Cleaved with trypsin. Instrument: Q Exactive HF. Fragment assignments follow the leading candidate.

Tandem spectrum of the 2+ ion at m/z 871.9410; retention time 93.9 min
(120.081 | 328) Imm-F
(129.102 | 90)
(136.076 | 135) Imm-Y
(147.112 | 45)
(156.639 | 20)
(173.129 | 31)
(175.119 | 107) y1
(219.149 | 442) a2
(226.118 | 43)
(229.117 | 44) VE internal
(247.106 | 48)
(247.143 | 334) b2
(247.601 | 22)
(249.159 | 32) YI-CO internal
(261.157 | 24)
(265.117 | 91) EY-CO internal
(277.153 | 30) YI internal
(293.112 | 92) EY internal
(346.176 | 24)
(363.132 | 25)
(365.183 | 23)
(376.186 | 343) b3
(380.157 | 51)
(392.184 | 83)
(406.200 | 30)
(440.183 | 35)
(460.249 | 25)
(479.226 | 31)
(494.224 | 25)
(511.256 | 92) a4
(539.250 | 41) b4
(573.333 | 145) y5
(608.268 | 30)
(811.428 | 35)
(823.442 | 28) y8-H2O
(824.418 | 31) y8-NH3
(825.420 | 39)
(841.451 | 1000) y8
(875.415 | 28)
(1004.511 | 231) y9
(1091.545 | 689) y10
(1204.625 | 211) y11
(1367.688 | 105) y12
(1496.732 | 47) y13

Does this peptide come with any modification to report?
No, none.

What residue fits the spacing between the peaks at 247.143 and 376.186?
The gap is 129.043, which matches glutamate (E), residue mass 129.043.

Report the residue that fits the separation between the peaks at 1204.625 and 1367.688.
gap=163.063; residue=tyrosine (Y); residue mass=163.063

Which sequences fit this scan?
FVEYISYPGNPSLTR
Chance of being right: 99%

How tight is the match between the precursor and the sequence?
The calculated m/z equals 871.9410; accordingly, the error equals -0.1 ppm.

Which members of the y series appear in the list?
y1, y5, y8, y9, y10, y11, y12 and y13.